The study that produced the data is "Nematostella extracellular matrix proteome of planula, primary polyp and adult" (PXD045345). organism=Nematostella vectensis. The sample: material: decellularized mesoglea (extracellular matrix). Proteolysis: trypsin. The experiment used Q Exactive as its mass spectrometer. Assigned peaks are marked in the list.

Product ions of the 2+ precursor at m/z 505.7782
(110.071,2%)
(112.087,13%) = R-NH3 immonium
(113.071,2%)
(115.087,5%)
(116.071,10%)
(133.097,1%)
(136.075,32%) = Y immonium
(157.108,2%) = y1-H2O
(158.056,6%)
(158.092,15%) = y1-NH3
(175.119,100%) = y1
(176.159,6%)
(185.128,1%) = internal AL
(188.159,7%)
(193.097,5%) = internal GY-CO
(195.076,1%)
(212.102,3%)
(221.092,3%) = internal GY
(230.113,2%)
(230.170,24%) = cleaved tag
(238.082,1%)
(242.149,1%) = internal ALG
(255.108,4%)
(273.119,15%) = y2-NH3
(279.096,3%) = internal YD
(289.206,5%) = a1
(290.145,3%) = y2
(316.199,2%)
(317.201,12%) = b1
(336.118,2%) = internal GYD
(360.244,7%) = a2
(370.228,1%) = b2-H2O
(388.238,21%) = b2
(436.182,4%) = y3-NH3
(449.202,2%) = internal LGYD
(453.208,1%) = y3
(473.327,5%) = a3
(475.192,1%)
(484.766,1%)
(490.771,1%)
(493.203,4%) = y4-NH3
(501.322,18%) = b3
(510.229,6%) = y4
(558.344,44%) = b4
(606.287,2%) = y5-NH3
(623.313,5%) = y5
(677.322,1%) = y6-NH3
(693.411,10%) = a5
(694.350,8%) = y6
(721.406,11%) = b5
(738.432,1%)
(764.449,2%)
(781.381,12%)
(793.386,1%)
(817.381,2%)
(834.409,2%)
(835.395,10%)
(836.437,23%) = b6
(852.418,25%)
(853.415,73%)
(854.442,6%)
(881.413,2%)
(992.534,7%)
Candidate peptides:
1) (tmt)-SALGYDR	99%
Bond coverage: 6 of 6
Organism: Nematostella vectensis
Neutral mass: 1009.542 Da
Order taken from the database: none